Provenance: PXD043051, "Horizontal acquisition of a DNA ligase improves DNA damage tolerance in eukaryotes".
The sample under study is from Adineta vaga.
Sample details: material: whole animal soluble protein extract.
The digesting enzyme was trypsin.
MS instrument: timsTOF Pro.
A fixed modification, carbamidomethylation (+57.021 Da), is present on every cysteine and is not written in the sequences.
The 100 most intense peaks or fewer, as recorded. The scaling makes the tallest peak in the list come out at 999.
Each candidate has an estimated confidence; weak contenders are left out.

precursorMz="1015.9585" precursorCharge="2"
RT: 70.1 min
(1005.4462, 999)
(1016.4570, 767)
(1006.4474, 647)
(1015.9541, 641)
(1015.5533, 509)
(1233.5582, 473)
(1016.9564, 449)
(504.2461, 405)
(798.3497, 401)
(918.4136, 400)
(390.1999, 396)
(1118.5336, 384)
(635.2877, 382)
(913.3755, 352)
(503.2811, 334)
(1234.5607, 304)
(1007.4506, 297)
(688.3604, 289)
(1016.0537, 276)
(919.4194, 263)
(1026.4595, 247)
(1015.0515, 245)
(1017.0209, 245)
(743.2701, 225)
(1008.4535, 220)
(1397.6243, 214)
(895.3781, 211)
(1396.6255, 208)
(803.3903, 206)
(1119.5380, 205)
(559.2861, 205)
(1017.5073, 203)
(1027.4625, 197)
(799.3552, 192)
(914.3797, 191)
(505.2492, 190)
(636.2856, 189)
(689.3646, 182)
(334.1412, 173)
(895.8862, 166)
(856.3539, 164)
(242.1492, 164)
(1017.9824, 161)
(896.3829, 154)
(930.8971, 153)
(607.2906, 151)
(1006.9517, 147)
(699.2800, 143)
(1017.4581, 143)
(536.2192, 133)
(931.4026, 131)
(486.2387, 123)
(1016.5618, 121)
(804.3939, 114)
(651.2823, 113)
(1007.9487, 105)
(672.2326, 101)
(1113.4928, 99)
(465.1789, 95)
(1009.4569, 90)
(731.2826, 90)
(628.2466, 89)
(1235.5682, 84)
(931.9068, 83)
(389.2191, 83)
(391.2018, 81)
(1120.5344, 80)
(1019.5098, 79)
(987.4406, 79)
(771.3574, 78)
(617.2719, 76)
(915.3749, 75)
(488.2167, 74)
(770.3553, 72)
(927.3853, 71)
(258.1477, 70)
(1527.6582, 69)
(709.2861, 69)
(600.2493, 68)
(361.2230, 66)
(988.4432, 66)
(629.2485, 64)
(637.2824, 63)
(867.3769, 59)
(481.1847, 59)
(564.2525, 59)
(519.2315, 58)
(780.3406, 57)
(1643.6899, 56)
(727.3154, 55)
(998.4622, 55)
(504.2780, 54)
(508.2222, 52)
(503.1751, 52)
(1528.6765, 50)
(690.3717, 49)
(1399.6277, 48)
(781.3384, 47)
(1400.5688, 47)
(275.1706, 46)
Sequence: AVAFDMYDISDDGQIDQK
Certainty: near certain
Mass error: +4.2 ppm
Bonds covered: 15 of 17
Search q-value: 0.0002
Neutral mass: 2029.902 Da
Peak identities: 242.1492 is b3 | 258.1477 is y2-NH3 | 275.1706 is y2 | 334.1412 is int(AFD) | 361.2230 is a4 | 389.2191 is b4 | 390.1999 is y3 | 391.2018 is y3 isotope | 465.1789 is int(AFDM) | 486.2387 is b5-H2O | 503.2811 is y4 | 504.2461 is b5 | 505.2492 is b5 isotope | 607.2906 is a6 | 635.2877 is b6 | 636.2856 is b6 isotope | 688.3604 is y6 | 689.3646 is y6 isotope | 690.3717 is y6 2nd isotope | 770.3553 is a7 | 780.3406 is b7-H2O | 781.3384 is b7-H2O isotope | 798.3497 is b7 | 799.3552 is b7 isotope | 803.3903 is y7 | 804.3939 is y7 isotope | 895.3781 is y15++ | 895.8862 is y15++ isotope | 896.3829 is y15++ 2nd isotope | 913.3755 is b8 | 914.3797 is b8 isotope | 915.3749 is b8 2nd isotope | 918.4136 is y8 | 919.4194 is y8 isotope | 930.8971 is y16++ | 931.4026 is y16++ isotope | 931.9068 is y16++ 2nd isotope | 987.4406 is y9-H2O | 988.4432 is y9-H2O isotope | 998.4622 is a9 | 1005.4462 is y9 | 1006.4474 is y9 isotope | 1007.4506 is y9 2nd isotope | 1008.4535 is y9 3rd isotope | 1015.9541 is precursor++ | 1016.4570 is precursor++ isotope | 1016.9564 is precursor++ 2nd isotope | 1017.4581 is precursor++ 3rd isotope | 1026.4595 is b9 | 1027.4625 is b9 isotope | 1113.4928 is b10 | 1118.5336 is y10 | 1119.5380 is y10 isotope | 1120.5344 is y10 2nd isotope | 1233.5582 is y11 | 1234.5607 is y11 isotope | 1235.5682 is y11 2nd isotope | 1396.6255 is y12 | 1397.6243 is y12 isotope | 1400.5688 is b13 | 1527.6582 is y13